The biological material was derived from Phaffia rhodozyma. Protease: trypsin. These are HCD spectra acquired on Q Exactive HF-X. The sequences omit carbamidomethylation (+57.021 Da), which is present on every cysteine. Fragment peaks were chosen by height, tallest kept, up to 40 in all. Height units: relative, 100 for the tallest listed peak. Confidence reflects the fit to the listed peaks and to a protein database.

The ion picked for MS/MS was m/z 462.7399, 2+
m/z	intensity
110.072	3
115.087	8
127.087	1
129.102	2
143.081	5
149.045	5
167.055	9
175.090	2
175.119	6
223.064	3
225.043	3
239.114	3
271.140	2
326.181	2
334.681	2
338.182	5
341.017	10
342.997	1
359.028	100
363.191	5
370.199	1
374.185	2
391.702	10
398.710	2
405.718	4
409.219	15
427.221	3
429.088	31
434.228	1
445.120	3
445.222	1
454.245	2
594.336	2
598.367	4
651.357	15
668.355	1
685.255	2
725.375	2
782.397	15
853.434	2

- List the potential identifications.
  AAMK(+114.04)AYR
Confidence: 99%

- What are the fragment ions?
  115.087 -> a2 | 143.081 -> b2 | 175.119 -> y1 | 326.181 -> y4^2 | 338.182 -> y2 | 391.702 -> y5^2 | 409.219 -> y3 | 427.221 -> y6^2 | 445.222 -> internal-AMK(+114.04) | 651.357 -> y4 | 782.397 -> y5 | 853.434 -> y6

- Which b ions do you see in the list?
  b2.

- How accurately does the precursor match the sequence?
  We calculate m/z 462.7396, so the error is +0.6 ppm.

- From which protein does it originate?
  Peptidase M20, dimerisation domain (A0A0F7SF20), residues 184 to 190.

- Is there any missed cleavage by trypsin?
  No, none.